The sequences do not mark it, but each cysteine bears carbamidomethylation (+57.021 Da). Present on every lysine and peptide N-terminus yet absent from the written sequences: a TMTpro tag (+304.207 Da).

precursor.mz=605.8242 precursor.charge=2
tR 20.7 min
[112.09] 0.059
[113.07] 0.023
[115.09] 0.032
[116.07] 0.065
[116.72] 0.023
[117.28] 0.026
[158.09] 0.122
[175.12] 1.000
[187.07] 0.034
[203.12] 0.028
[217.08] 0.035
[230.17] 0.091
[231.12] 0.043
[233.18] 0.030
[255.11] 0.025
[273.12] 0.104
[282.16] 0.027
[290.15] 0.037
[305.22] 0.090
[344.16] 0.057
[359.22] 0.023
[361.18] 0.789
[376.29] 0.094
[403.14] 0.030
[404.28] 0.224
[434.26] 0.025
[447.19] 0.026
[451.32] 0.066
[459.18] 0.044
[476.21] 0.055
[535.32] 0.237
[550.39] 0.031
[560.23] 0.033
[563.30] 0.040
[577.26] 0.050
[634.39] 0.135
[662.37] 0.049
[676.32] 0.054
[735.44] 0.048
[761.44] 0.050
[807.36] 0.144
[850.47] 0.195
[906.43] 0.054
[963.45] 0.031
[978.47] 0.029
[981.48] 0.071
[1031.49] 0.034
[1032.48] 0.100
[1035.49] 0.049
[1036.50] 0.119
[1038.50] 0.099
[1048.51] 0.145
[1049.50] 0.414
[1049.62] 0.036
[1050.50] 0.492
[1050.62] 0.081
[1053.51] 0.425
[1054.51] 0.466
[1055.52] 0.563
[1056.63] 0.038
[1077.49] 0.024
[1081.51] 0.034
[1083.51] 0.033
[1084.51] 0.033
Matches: {"VMVTDADR": "99%"}
Mods: only the fixed ones | Calculated mass: 1209.6348 Da | Backbone bonds with an ion: 7 of 7 | Organism: Homo sapiens | Residues the ladder does not order: none
What each peak is: 175.12 y1 | 290.15 y2 | 361.18 y3 | 476.21 y4 | 577.26 y5 | 676.32 y6 | 807.36 y7 | 404.28 b1 | 535.32 b2 | 634.39 b3 | 735.44 b4 | 850.47 b5 | 158.09 y1-17 | 273.12 y2-17 | 344.16 y3-17 | 459.18 y4-17 | 560.23 y5-17 | 376.29 a1 | 187.07 internal DA | 203.12 internal MV-28 | 217.08 internal TD | 231.12 internal MV | 403.14 internal TDAD | 447.19 internal MVTD | 112.09 imm. R-17 | 305.22 tag ion

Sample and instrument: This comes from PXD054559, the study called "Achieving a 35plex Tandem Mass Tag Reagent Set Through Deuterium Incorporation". The sample was prepared from Homo sapiens. The sample: material: cells. The digest was prepared with trypsin. Ions fragmented via HCD.